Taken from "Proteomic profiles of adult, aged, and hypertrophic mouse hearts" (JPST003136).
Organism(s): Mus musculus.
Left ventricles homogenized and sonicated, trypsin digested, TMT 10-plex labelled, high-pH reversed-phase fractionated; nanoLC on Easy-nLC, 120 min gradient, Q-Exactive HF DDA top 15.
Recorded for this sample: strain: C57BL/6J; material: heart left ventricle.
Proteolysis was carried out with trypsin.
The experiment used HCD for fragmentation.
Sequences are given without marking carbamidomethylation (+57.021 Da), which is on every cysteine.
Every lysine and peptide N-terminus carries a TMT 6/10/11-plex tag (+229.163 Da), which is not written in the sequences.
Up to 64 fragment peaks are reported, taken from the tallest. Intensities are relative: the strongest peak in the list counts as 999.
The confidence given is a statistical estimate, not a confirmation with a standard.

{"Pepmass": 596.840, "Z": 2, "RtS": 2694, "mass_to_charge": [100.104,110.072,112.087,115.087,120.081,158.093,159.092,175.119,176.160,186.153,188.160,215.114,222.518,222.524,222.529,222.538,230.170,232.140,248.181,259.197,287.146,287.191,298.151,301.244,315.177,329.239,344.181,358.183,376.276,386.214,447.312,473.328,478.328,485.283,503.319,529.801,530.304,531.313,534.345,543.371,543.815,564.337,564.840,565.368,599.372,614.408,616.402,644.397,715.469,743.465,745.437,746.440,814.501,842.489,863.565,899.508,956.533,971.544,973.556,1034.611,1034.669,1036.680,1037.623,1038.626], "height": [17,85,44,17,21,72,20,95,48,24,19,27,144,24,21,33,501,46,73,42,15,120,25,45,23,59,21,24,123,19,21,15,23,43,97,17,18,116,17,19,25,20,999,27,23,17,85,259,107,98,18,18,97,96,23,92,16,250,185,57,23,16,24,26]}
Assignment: GPFLVAM[Oxidation]GR
Certainty: 0.99
PTMs: oxidation on M7
Explained intensity: 63%
Bonds covered: 7 of 8
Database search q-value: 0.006
Source protein: LIM domain-binding protein 3 (Ldb3, Q9JKS4)
Location: 556-564
What each peak is: precursor-CH4SO^2 at 564.840 | cleaved tag at 230.170 | b4 at 644.397 | b1 at 287.191 | b3 at 531.313 | a5 at 715.469 | b5 at 743.465 | b6 at 814.501 | a3 at 503.319 | y8-CH4SO at 842.489 | y1 at 175.119 | a4 at 616.402 | y1-NH3 at 158.093 | y2 at 232.140 | R-NH3 immonium at 112.087 | y5-CH4SO at 485.283 | a1 at 259.197 | y2-NH3 at 215.114 | y3-CH4SO at 315.177 | F immonium at 120.081 | y4-CH4SO at 386.214 | y7-CH4SO at 745.437